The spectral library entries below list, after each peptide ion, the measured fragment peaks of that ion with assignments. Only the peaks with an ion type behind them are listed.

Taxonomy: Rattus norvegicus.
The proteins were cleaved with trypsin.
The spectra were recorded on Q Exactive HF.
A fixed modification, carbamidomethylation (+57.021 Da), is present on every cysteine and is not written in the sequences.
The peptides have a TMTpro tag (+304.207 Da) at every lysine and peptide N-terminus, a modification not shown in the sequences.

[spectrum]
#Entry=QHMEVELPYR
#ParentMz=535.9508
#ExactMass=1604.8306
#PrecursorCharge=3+
m/e | abundance | Annotation
110.071 | 999 | H immonium
136.076 | 73 | Y immonium
175.119 | 172 | y1
233.128 | 43 | internal PY-CO
261.090 | 57 | internal ME
261.123 | 44 | internal PY
305.214 | 78 | intact tag
321.156 | 45 | y2-NH3
405.278 | 87 | a1
418.208 | 219 | y3-NH3
433.273 | 767 | b1
435.235 | 214 | y3
531.292 | 38 | y4-NH3
542.337 | 346 | a2
548.319 | 288 | y4
553.305 | 35 | b2-NH3
570.332 | 833 | b2
659.350 | 39 | y5-H2O
673.377 | 41 | a3
677.362 | 299 | y5
701.372 | 174 | b3
776.430 | 395 | y6
802.420 | 55 | a4
830.415 | 333 | b4
887.461 | 129 | y7-H2O
905.472 | 544 | y7
929.483 | 74 | b5
1036.513 | 325 | y8
1058.526 | 114 | b6
1173.572 | 118 | y9
Probability correct: 99%

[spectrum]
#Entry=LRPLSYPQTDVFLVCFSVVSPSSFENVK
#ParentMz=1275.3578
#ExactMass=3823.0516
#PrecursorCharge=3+
m/e | abundance | Annotation
120.081 | 34 | F immonium
451.319 | 228 | y1
550.388 | 84 | y2
664.431 | 126 | y3
793.473 | 97 | y4
940.542 | 67 | y5
1027.574 | 75 | y6
1114.606 | 58 | y7
1193.639 | 50 | y8-H2O
1211.658 | 472 | y8
1259.744 | 54 | b8
1280.674 | 41 | y9-H2O
1298.691 | 342 | y9
1360.792 | 40 | b9
1397.759 | 160 | y10
1475.817 | 648 | b10
1496.829 | 34 | y11
1546.891 | 39 | a11
1574.885 | 632 | b11
1583.859 | 46 | y12
1693.958 | 108 | a12
1721.953 | 999 | b12
1807.042 | 90 | a13
1835.037 | 842 | b13
1906.112 | 66 | a14
1934.106 | 500 | b14
2066.139 | 58 | a15
2094.136 | 205 | b15
2213.209 | 36 | a16
2241.206 | 67 | b16
2310.226 | 242 | b17-H2O
2328.236 | 146 | b17
2409.294 | 108 | b18-H2O
2526.375 | 34 | b19
Probability correct: 99%

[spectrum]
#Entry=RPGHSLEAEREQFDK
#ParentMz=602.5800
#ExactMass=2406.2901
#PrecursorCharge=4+
m/e | abundance | Annotation
110.071 | 259 | H immonium
451.320 | 305 | y1
566.346 | 152 | y2
1081.607 | 167 | b7
1281.686 | 179 | b9
1326.696 | 123 | y8
1420.761 | 219 | b10-NH3
1549.806 | 155 | b11-NH3
1568.823 | 142 | y10
1655.855 | 247 | y11
1939.953 | 130 | b14-NH3
1946.985 | 333 | y14
1956.981 | 999 | b14
Probability correct: 99%

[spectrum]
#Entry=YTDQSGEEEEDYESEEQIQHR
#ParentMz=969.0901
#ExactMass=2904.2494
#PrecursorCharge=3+
m/e | abundance | Annotation
136.076 | 359 | Y immonium
175.119 | 310 | y1
312.178 | 300 | y2
440.236 | 379 | y3
468.277 | 387 | b1
553.320 | 274 | y4
569.325 | 253 | b2
681.379 | 129 | y5
684.352 | 802 | b3
810.421 | 145 | y6
812.412 | 999 | b4
899.443 | 294 | b5
939.459 | 276 | y7
940.466 | 328 | y7 isotope
956.464 | 119 | b6
Probability correct: 99%

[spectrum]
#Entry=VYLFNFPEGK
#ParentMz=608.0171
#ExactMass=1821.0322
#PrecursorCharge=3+
m/e | abundance | Annotation
120.081 | 999 | F immonium
136.076 | 52 | Y immonium
199.108 | 93 | internal PE-CO
227.103 | 83 | internal PE
234.124 | 35 | internal FN-CO
262.119 | 91 | internal FN
305.214 | 83 | intact tag
376.288 | 58 | a1
404.283 | 231 | b1
451.320 | 177 | y1
508.341 | 370 | y2
539.351 | 28 | a2
567.346 | 411 | b2
619.373 | 72 | y3-H2O
637.384 | 309 | y3
652.435 | 73 | a3
680.430 | 723 | b3
716.425 | 36 | y4-H2O
734.437 | 765 | y4
799.503 | 55 | a4
827.498 | 305 | b4
881.503 | 46 | y5
913.547 | 63 | a5
941.541 | 348 | b5
1060.609 | 136 | a6
1088.611 | 62 | b6
Probability correct: 99%